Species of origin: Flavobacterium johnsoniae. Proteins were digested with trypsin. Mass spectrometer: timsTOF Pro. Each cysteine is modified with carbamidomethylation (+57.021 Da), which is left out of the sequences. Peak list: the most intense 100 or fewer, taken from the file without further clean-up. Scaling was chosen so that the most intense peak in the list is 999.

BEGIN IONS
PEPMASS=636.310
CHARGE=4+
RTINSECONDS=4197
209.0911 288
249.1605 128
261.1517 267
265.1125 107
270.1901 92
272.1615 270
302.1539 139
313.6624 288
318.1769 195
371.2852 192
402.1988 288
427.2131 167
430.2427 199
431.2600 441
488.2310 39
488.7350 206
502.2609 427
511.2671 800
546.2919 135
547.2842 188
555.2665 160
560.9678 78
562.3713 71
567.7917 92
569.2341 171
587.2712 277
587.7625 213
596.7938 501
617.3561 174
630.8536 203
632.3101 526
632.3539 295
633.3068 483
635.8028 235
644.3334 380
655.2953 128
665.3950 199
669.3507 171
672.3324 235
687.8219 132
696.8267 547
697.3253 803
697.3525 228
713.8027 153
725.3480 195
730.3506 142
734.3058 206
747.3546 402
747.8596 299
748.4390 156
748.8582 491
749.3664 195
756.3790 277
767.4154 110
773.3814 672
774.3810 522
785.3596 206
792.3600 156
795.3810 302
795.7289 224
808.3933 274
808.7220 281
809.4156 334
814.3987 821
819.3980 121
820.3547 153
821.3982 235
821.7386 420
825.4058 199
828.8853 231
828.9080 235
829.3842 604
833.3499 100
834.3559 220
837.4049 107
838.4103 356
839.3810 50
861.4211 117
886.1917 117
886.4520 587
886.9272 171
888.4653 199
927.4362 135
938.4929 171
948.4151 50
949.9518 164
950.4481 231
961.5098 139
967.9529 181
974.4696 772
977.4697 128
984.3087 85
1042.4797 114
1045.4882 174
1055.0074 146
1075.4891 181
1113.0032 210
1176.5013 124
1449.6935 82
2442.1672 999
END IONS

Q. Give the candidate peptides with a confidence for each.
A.
1. TGTDRIELYTEAFAHQYDLGNK [secure, 99%]

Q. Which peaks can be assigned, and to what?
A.
- 261.1517: y2
- 313.6624: b6-H2O++
- 318.1769: y3
- 431.2600: y4
- 546.2919: y5
- 596.7938: y10++
- 632.3101: y11++
- 644.3334: b6
- 687.8219: y12-H2O++
- 696.8267: y12++
- 697.3253: y12++ iso1
- 747.3546: y13++
- 747.8596: y13++ iso1
- 773.3814: b7
- 774.3810: b7 iso1
- 795.3810: y20+++
- 814.3987: y21+++
- 819.3980: y7-H2O
- 828.8853: y14++
- 837.4049: y7
- 886.4520: b8
- 949.9518: y16++
- 950.4481: y16++ iso1
- 974.4696: y8
- 1045.4882: y9

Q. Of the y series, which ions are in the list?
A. y2, y3, y4, y5, y7, y8, y9, y10, y11, y12, y13, y14, y16, y20 and y21.

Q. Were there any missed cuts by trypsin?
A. missed=1; after R5.

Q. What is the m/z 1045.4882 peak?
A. What appears at m/z 1045.4882 is y9, namely the last 9 residues (AHQYDLGNK), charge 1+.

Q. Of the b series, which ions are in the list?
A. b6, b7 and b8.